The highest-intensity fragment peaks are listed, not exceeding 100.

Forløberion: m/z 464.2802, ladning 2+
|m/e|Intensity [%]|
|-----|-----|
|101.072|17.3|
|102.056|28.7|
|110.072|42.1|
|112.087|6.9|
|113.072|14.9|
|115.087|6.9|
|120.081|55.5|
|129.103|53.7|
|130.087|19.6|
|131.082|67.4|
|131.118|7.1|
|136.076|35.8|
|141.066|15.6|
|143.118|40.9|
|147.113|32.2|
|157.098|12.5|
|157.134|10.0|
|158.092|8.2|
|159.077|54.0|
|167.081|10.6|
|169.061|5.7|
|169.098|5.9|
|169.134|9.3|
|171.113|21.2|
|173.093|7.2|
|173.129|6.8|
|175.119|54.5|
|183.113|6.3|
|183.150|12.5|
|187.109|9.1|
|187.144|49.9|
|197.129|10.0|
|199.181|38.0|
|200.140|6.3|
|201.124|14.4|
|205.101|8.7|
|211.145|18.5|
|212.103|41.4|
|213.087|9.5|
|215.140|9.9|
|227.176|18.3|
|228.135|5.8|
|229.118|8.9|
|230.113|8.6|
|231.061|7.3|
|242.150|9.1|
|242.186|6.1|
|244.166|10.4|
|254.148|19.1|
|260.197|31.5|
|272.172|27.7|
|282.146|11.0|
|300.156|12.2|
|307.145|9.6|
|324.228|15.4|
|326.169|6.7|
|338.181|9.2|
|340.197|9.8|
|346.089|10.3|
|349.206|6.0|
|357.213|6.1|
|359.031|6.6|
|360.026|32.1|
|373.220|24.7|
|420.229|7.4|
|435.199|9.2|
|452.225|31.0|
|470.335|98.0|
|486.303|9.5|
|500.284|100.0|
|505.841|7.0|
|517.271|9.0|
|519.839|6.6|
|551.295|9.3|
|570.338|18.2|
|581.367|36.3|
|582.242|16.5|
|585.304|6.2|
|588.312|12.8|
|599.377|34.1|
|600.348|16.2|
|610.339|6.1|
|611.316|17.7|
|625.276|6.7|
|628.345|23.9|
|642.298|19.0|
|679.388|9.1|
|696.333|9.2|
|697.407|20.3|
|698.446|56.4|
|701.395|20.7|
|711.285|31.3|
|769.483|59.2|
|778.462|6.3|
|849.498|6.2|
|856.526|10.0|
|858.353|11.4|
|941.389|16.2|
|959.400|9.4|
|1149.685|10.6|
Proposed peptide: ASAVEPILK (0.99)
Theoretical neutral mass: 926.5437 Da | Share of listed intensity explained: 35% | Bonds covered: 6 of 8 | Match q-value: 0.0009 | From protein: Dynein light chain, putative (Tb11.02.5620, Q384P4) | Observed mass: 926.546 Da | Stretches of unproven order: A1-S2, P6-I7
Identified fragments:
| m/z | ion |
|---|---|
| 102.056 | imm(E) |
| 129.103 | y1-H2O |
| 130.087 | y1-NH3 |
| 131.082 | a2 |
| 141.066 | b2-H2O |
| 147.113 | y1 |
| 159.077 | b2 |
| 212.103 | b3-H2O |
| 230.113 | b3 |
| 242.186 | y2-H2O |
| 260.197 | y2 |
| 282.146 | AVE-H2O internal |
| 300.156 | AVE internal |
| 324.228 | PIL internal |
| 326.169 | VEP internal |
| 470.335 | y4 |
| 581.367 | y5-H2O |
| 599.377 | y5 |
| 698.446 | y6 |
| 769.483 | y7 |

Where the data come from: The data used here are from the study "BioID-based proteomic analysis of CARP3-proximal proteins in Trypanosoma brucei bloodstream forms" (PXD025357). The sample was taken from Trypanosoma brucei. Sample conditions: material: cells; time: bloodstream form. Enzymatic digestion was performed using trypsin. The data come from Q Exactive. Note that fragments of known charge are reported as if singly charged.